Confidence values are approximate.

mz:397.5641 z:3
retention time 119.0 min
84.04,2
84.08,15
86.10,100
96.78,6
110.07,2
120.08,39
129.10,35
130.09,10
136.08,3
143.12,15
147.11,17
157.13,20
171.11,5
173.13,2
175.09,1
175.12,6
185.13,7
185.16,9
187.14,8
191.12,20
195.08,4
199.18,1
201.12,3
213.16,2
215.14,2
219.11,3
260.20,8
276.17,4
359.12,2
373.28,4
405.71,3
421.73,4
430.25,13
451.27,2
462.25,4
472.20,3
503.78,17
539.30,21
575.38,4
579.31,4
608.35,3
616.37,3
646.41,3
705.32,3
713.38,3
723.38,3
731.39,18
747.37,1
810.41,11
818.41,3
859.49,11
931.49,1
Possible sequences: {"LAFKDNELIK": 0.99}
Formula: C55H91N13O16
Monoisotopic mass: 1189.6707 Da
Error: -0.2 ppm
Bonds covered: 8 of 9
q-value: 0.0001
Precursor neutral mass: 1189.670 Da
Order taken from the database: N6-E7
What each peak is:
Imm-L/I: 86.10
Imm-F: 120.08
y1-H2O: 129.10
y9 2+: 539.30
a2: 157.13
AF-CO internal: 191.12
y6: 731.39
y8 2+: 503.78
y1: 147.11
Imm-K-NH3: 84.08
y7 2+: 430.25
y7: 859.49
y1-NH3: 130.09
y2: 260.20
y3 2+: 187.14
b2: 185.13
y7-NH3 2+: 421.73
FK internal: 276.17
y3: 373.28
DNEL internal: 472.20
AF internal: 219.11
y5: 616.37
b7: 818.41
y6-H2O: 713.38
Imm-E-H2O: 84.04
DNE internal: 359.12
b8: 931.49

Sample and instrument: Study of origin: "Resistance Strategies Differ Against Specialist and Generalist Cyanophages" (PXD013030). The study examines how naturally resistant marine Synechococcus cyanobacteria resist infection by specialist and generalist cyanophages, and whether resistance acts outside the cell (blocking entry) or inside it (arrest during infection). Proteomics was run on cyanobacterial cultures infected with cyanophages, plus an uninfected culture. Recorded for this sample: organism: Synechococcus; treatment: cyanophage infection. Peptides were produced with trypsin as the protease. Data were collected with HCD fragmentation on Q Exactive.